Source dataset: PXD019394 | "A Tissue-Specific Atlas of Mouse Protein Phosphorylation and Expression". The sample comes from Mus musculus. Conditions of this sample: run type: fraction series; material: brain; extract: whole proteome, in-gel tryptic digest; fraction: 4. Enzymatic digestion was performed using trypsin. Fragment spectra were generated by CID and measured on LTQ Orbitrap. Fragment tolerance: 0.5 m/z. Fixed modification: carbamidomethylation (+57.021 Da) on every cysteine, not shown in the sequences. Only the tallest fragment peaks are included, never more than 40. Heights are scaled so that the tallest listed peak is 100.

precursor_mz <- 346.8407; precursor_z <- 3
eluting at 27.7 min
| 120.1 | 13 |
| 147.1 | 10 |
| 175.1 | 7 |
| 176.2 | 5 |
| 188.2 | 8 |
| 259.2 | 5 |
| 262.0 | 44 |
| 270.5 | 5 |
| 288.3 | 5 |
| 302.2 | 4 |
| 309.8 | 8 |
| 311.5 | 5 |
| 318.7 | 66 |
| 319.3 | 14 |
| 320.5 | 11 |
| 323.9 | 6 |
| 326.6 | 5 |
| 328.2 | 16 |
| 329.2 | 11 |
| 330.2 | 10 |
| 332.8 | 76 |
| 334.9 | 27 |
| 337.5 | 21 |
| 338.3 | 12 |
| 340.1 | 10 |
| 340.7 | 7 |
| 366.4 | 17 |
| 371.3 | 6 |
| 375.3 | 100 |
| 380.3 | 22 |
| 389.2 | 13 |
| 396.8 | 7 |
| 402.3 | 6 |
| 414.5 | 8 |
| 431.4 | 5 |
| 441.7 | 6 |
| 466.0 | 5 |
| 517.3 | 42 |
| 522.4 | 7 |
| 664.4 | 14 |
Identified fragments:
y1 147.1
y3 375.3
y4 522.4
y5^2+ 318.7
b4 402.3
b5 517.3
b6 664.4
b6^2+ 332.8
b7^2+ 389.2
b7-18^2+ 380.3
a2 or y3^2+ 188.2
y4^2+ or y2 262.0
imm. F 120.1
Leading candidate: KSADDFIDK [very high, 99%]
Elemental formula: C45H71N11O17
Calculated mass: 1037.5029 Da
Cleavages seen: 5 of 8
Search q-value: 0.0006
Protein: Nck-associated protein 1 (Nckap1, P28660)
Position in protein: 395-403
Species: Mus musculus
Precursor neutral mass: 1037.500 Da
Stretches of unproven order: K1-D4